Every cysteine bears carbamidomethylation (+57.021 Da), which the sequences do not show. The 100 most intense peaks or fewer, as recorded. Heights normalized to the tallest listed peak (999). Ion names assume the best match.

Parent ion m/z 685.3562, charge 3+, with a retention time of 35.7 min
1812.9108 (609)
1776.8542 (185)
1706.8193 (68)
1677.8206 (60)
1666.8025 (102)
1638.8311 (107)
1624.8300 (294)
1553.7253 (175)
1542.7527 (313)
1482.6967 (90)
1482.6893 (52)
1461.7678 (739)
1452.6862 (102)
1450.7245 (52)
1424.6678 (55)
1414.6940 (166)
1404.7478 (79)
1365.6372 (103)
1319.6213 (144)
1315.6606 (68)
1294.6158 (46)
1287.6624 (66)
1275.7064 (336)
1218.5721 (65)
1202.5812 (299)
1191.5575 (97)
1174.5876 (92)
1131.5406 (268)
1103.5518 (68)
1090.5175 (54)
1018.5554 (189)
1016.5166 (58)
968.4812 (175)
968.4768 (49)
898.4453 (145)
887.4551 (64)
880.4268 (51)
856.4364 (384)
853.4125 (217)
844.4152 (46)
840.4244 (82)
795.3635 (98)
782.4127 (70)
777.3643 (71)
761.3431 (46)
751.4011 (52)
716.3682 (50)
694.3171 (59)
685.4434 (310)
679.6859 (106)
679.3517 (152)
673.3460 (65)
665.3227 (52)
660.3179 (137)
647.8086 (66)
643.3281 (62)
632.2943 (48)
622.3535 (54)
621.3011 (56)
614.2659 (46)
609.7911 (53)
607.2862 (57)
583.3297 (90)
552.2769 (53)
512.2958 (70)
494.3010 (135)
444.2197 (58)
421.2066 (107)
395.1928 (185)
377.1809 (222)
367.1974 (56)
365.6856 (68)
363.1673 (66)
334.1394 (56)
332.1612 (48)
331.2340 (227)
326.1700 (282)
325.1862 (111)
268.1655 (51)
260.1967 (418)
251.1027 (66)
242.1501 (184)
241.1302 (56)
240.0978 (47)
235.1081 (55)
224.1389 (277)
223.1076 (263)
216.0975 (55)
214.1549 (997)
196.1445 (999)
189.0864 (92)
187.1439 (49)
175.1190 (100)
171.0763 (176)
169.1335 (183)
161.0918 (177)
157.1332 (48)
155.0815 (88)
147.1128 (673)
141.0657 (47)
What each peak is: 147.1128 [y_1] | 260.1967 [y_2] | 331.2340 [y_3] | 494.3010 [y_4] | 622.3535 [y_5] | 751.4011 [y_6] | 1018.5554 [y_9] | 1275.7064 [y_11] | 1404.7478 [y_12] | 1461.7678 [y_13] | 1624.8300 [y_14] | 856.4364 [y_15^2] | 1812.9108 [y_16] | 242.1501 [b_2] | 367.1974 [y_6-18^2] | 898.4453 [y_16-17^2] | 224.1389 [b_2-18] | 325.1862 [b_3-18] | 326.1700 [b_3-17] | 761.3431 [b_7-18] | 643.3281 [b_12-18^2] | 1414.6940 [b_13-18] | 1542.7527 [b_14-18] | 853.4125 [b_15-18^2] | 1776.8542 [b_16-18] | 214.1549 [a_2] | 679.3517 [p-18^3] | 155.0815 [int PG] | 161.0918 [int TS-28] | 171.0763 [int TS-18] | 189.0864 [int TS] | 223.1076 [int SY-28] | 235.1081 [int YA] | 251.1027 [int SY] | 268.1655 [int PGL] | 363.1673 [int QYA] | 444.2197 [int GETR] | 679.6859 [p-18^3 isotope]
Peptide call: QITSYGETRPGLEQYAIK - 0.99
Mods: none; Molecular formula: C91H144N24O30; Error: -0.6 ppm; Bonds covered: 13 of 17; Order not fixed by the main ion series: Q1-I2, T8-R9, P10-L12

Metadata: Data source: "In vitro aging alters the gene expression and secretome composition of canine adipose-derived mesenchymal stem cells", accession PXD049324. The analysed material came from Canis lupus familiaris. The sample: strain: adipose-derived mesenchymal stem cells; material: secretome (conditioned culture medium); health: healthy donor; medium: serum-free DMEM low glucose, 48 h; extract: TCA/deoxycholate protein precipitation, trypsin digest. enzyme=trypsin. The measurements were made on Q Exactive Plus.